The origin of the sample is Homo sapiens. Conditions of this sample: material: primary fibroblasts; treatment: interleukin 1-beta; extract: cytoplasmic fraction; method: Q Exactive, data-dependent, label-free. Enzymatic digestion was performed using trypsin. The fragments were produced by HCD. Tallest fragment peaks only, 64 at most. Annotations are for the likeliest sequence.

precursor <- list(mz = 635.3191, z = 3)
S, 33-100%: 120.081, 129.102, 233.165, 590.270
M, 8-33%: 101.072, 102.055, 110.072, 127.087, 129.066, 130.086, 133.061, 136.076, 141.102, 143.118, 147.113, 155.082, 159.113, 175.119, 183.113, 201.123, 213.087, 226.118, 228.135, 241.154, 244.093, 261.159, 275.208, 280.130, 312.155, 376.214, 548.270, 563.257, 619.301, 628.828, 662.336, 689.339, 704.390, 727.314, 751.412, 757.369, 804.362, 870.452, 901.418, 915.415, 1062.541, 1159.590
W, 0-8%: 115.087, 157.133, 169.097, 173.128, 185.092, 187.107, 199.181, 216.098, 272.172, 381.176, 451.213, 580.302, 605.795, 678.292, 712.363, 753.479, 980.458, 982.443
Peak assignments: immonium F (120.081); y1-18 (129.102); a2 (233.165); y12^2 (628.828); y1 (147.113); y1-17 (130.086); y11 (1159.590); y2 (275.208); immonium Q (101.072); b2 (261.159); y10 (1062.541); y6 (704.390); y3-17^2 (187.107); y11^2 (580.302)
Suggested sequence: FLDQSGPPSGDVNSLDKK
Confidence in the match: 0.90
Mods: none; Formula: C82H130N22O30; Calculated mass: 1902.9323 Da; Mass error: +1.7 ppm; Bonds covered: 7 of 17; Source protein: A-kinase anchor protein 13 (AKAP13, Q12802); Position in protein: 118-135